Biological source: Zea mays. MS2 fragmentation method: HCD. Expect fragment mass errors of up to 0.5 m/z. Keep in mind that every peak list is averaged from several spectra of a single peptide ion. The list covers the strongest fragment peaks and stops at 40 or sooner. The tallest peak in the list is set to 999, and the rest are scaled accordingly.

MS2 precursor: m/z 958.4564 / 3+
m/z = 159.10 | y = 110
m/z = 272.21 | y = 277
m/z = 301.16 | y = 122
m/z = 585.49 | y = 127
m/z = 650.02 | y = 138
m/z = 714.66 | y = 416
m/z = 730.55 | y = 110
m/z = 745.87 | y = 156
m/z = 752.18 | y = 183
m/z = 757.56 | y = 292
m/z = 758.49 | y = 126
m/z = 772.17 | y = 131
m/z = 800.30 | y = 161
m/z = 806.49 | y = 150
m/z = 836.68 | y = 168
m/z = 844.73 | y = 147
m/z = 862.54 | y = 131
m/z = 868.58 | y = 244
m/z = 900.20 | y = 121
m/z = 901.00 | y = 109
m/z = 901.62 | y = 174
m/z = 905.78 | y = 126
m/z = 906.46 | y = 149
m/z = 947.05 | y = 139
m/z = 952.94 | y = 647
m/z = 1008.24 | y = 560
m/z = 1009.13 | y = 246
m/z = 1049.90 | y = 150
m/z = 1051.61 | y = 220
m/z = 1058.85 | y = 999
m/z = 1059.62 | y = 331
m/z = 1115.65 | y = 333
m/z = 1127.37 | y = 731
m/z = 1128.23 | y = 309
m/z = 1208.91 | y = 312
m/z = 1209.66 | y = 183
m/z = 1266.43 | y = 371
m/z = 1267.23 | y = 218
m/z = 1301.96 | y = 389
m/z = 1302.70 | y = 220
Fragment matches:
mz,ion
159.10,b2
272.21,y2 or b3
585.49,y10++
650.02,y11++
714.66,y12++
772.17,y13++
806.49,y20+++
836.68,y14++
844.73,y21+++
905.78,y23+++
1008.24,y17++
1058.85,y18++
1127.37,y19++
1208.91,y20++
1266.43,y21++
1301.96,y22++ or b23++
Peptide: SALADYHTTIEEDEELSGRENLQPR (secure)
Formula: C120H189N35O47
Intensity explained: 50%
Bonds covered: 11 of 24